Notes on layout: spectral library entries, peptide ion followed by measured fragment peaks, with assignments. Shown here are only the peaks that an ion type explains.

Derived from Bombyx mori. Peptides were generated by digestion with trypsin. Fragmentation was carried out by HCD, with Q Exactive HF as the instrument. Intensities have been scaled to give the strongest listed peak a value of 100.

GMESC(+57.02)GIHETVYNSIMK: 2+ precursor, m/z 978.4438
	129.103=100% <y1-H2O>
	130.087=36% <y1-NH3>
	133.043=12% <C(cam) immonium>
	136.076=90% <Y immonium>
	147.113=62% <y1>
	161.075=19% <a2>
	189.070=18% <b2>
	201.124=14% <internal TV>
	278.114=15% <internal YN>
	278.154=58% <y2>
	478.270=14% <y4>
	592.315=13% <y5>
	755.379=20% <y6>
	819.888=15% <y14²⁺>
	872.338=20% <b8>
	884.405=13% <y15²⁺>
	955.498=21% <y8>
	969.427=28% <parent-H2O²⁺>
	1001.379=18% <b9>
	1084.545=26% <y9>
	1102.426=15% <b10>
	1183.485=12% <b11-H2O>
	1201.499=32% <b11>
	1221.595=67% <y10>
	1364.563=22% <b12>
	1391.705=17% <y12>
	1478.606=15% <b13>
	1547.624=16% <b14-H2O>
	1565.638=19% <b14>
	1678.724=14% <b15>
Probability: 0.99

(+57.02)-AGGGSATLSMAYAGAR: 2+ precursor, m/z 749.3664
	136.076=89% <Y immonium>
	158.093=24% <a2>
	173.129=20% <internal LS-CO>
	175.119=56% <y1>
	186.087=44% <b2>
	198.088=13% <internal GSA-H2O>
	201.124=23% <internal LS>
	216.098=12% <internal GSA>
	243.110=13% <b3>
	300.132=19% <b4>
	303.178=13% <y3>
	369.153=16% <b5-H2O>
	374.216=17% <y4>
	387.163=13% <b5>
	440.189=12% <b6-H2O>
	537.280=17% <y5>
	541.237=21% <b7-H2O>
	559.251=11% <b7>
	608.317=26% <y6>
	654.324=10% <b8-H2O>
	739.357=34% <y7>
	826.389=100% <y8>
	939.475=63% <y9>
	1040.522=87% <y10>
	1111.558=44% <y11>
	1198.594=18% <y12>
	1255.615=19% <y13>
	1312.637=32% <y14>
	1369.658=22% <y15>
Probability: 0.85